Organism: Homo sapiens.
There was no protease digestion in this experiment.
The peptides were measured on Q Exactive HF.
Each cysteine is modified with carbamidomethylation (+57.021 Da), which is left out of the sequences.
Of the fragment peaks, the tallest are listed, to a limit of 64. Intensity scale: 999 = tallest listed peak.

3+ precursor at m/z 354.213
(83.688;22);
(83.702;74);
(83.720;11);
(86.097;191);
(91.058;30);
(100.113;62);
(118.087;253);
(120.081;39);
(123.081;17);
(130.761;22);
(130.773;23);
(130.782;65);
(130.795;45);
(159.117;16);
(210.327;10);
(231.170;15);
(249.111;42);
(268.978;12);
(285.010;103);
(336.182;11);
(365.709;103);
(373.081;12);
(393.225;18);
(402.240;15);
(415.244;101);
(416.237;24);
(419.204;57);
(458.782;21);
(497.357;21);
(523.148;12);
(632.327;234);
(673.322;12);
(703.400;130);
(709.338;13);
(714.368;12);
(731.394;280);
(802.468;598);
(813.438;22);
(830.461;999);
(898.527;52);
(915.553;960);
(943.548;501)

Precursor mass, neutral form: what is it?
The expression (m/z − 1.00728) × 3 evaluates to 1059.617 Da.

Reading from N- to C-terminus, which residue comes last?
Residue: valine (V).

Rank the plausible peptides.
1. RFDGRVVLV (confidence 0.99)

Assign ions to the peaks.
830.46 (b(7)), 915.55 (a(8)), 802.47 (a(7)), 943.55 (b(8)), 731.39 (b(6)), 118.09 (y(1)), 632.33 (b(5)), 86.10 (imm L/I), 703.40 (a(6)), 419.20 (b(3)), 120.08 (imm F), 813.44 (b(7)-NH3), 231.17 (y(2)), 714.37 (b(6)-NH3)

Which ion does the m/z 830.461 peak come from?
It is b(7) at m/z 830.461: the first 7 residues (RFDGRVV), charge 1+.

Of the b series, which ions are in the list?
b3, b5, b6, b7 and b8.

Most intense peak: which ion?
The peak at m/z 830.461 is assigned to b(7), which represents the first 7 residues (RFDGRVV), charge 1+.

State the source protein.
Peroxisomal multifunctional enzyme type 2 (HSD17B4, P51659), residues 6 to 14.